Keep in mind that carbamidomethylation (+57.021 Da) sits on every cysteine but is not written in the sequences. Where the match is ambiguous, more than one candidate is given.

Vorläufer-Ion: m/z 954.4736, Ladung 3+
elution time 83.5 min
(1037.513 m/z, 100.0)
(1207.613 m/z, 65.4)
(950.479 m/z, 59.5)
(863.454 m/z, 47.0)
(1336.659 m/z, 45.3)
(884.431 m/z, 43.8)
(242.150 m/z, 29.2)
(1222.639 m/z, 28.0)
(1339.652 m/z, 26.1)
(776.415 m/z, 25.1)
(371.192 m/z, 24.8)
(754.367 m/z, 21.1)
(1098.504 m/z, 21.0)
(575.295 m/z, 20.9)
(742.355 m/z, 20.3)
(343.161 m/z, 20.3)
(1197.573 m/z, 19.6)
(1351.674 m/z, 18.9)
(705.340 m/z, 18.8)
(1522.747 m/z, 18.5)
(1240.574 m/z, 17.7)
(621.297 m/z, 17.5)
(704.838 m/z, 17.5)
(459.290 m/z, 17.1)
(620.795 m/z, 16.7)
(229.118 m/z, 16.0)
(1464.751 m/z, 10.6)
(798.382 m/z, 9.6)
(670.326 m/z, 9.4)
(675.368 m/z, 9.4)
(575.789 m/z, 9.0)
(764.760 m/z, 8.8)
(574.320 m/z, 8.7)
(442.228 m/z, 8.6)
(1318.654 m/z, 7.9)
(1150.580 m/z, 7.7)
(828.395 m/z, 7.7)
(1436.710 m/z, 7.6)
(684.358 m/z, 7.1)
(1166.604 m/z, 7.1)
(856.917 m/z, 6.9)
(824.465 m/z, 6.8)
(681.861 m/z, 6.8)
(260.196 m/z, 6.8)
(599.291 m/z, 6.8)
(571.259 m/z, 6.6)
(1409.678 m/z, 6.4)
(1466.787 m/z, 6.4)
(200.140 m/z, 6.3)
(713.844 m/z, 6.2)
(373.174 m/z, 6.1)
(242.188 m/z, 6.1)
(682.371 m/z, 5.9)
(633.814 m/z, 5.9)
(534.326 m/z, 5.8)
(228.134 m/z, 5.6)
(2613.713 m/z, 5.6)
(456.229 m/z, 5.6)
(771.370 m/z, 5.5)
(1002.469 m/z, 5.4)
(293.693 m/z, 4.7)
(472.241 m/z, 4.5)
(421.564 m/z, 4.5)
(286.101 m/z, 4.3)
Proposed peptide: [Carbamyl]-VVECKPQPCVVSVEGLSSSTTDAQLK
Chance of being right: 0.99
Explained intensity: 68% | Backbone bonds with an ion: 18 of 25 | Protein match: RNA-binding protein 33 (RBM33, Q96EV2) | Stretches of unproven order: V1-V2, C4-Q7, P8-C9, A23-Q24, L25-K26
Matched peaks:
  1037.513 y10
  1207.613 y12
  950.479 y9
  863.454 y8
  1336.659 y13
  884.431 b7
  242.150 b2
  1339.652 b11
  776.415 y7
  371.192 b3
  754.367 b13-H2O^2
  705.340 b12-NH3^2
  1522.747 y15
  1240.574 b10
  621.297 b10^2 M+1
  704.838 b12-H2O^2
  459.290 y4
  620.795 b10^2
  229.118 VE internal
  670.326 b11^2
  675.368 y6
  574.320 y5
  1318.654 y13-H2O
  1150.580 y11
  260.196 y2
  571.259 b9^2
  713.844 b12^2
  373.174 SVEG internal
  242.188 y2-H2O
  456.229 PCVV internal

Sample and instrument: Organism of origin: Homo sapiens. The sample: strain: U2OS; extract: His10-SUMO-2 conjugate purification (denaturing). Cleavage enzyme: trypsin. The experiment used HCD for fragmentation.